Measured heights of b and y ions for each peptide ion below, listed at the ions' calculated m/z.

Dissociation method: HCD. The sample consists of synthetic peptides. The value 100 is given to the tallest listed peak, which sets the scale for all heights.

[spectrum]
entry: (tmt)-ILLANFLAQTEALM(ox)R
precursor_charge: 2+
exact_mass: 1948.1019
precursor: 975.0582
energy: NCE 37
|m/z|intensity|Annotation|
|-----|-----|-----|
|175.119|23|y1|
|322.154|1|y2|
|343.254|97|b1|
|456.338|100|b2|
|506.276|5|y4|
|569.422|67|b3|
|640.460|37|b4|
|754.502|35|b5|
|901.571|34|b6|
|935.461|3|y8|
|1014.655|28|b7|
|1048.546|2|y9|
|1085.692|24|b8|
|1195.614|2|y10|
|1213.751|9|b9|
|1309.657|3|y11|
|1314.798|5|b10|
|1380.694|4|y12|
|1443.841|6|b11|
|1493.778|2|y13|
|1514.878|6|b12|
|1606.862|3|y14|
|1627.962|2|b13|

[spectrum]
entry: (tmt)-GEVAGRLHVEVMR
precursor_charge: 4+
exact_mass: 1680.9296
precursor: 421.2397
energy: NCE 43
|m/z|intensity|Annotation|
|-----|-----|-----|
|175.119|77|y1|
|287.192|84|b1|
|306.159|21|y2|
|385.703|5|y6^2|
|400.235|100|b6^2|
|405.228|41|y3|
|416.234|98|b2|
|456.777|11|b7^2|
|515.303|23|b3|
|525.306|27|b8^2|
|534.270|48|y4|
|548.806|4|y9^2|
|584.324|11|y10^2|
|586.340|14|b4|
|633.339|16|y5|
|633.859|2|y11^2|
|643.361|11|b5|
|770.398|9|y6|
|883.482|4|y7|
|912.546|2|b7|

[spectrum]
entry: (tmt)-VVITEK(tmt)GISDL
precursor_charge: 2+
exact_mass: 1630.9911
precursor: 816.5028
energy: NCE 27
|m/z|intensity|Annotation|
|-----|-----|-----|
|329.239|24|b1|
|428.307|15|b2|
|541.391|11|b3|
|564.873|16|b6^2|
|593.384|5|b7^2|
|642.439|4|b4|
|649.926|34|b8^2|
|693.442|16|b9^2|
|750.956|100|b10^2|
|771.481|7|b5|
|861.524|5|y6|
|990.567|2|y7|
|1091.615|7|y8|
|1204.699|7|y9|
|1303.767|10|y10|

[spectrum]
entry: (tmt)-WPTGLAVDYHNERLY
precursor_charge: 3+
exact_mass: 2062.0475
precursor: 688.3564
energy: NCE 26
|m/z|intensity|Annotation|
|-----|-----|-----|
|182.081|5|y1|
|295.165|3|y2|
|416.209|45|y6^2|
|416.250|15|b1|
|451.266|12|y3|
|497.741|100|y7^2|
|555.254|32|y8^2|
|580.309|12|y4|
|604.788|26|y9^2|
|614.350|5|b3|
|640.307|15|y10^2|
|671.371|41|b4|
|685.359|18|b10^2|
|694.352|43|y5|
|696.849|2|y11^2|
|725.360|2|y12^2|
|742.380|8|b11^2|
|784.456|28|b5|
|806.901|5|b12^2|
|824.410|13|y14^2|
|831.411|26|y6|
|855.493|33|b6|
|884.952|1|b13^2|
|941.494|1|b14^2|
|954.561|7|b7|
|994.474|11|y7|
|1069.588|24|b8|
|1109.501|19|y8|
|1208.569|4|y9|
|1232.651|4|b9|
|1279.607|2|y10|

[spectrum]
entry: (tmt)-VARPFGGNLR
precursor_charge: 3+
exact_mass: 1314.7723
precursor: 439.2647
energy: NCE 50
|m/z|intensity|Annotation|
|-----|-----|-----|
|175.119|97|y1|
|278.692|5|b3^2|
|288.203|10|y2|
|327.218|4|b4^2|
|329.239|100|b1|
|400.276|47|b2|
|400.753|1|b5^2|
|429.263|2|b6^2|
|457.774|2|b7^2|
|459.267|6|y4|
|514.796|2|b8^2|
|516.289|32|y5|
|663.357|22|y6|
|760.410|21|y7|

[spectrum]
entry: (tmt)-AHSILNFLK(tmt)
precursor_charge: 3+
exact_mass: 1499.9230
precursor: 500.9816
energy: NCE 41
|m/z|intensity|Annotation|
|-----|-----|-----|
|219.637|50|b2^2|
|263.153|59|b3^2|
|301.207|27|b1|
|319.695|16|b4^2|
|376.276|91|y1|
|433.258|6|b6^2|
|438.266|64|b2|
|489.360|67|y2|
|506.793|1|b7^2|
|525.298|100|b3|
|636.428|30|y3|
|638.382|27|b4|
|750.471|24|y4|
|751.466|15|b5|
|863.555|6|y5|
|865.509|6|b6|

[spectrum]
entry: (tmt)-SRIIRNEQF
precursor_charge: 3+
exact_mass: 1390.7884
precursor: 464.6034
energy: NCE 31
|m/z|intensity|Annotation|
|-----|-----|-----|
|166.086|40|y1|
|237.155|25|b2^2|
|294.145|1|y2|
|317.202|1|b1|
|350.239|4|b4^2|
|428.290|9|b5^2|
|485.311|3|b6^2|
|549.833|100|b7^2|
|613.862|13|b8^2|
|693.331|4|y5|
|806.416|7|y6|
|919.500|12|y7|

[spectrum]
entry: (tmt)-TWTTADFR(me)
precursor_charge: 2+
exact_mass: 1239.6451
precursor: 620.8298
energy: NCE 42
|m/z|intensity|Annotation|
|-----|-----|-----|
|189.135|25|y1|
|331.218|20|b1|
|336.203|100|y2|
|451.230|1|y3|
|517.297|7|b2|
|618.345|6|b3|
|623.315|2|y5|
|719.393|4|b4|
|724.362|2|y6|
|790.430|3|b5|
|905.457|12|b6|
|910.442|2|y7|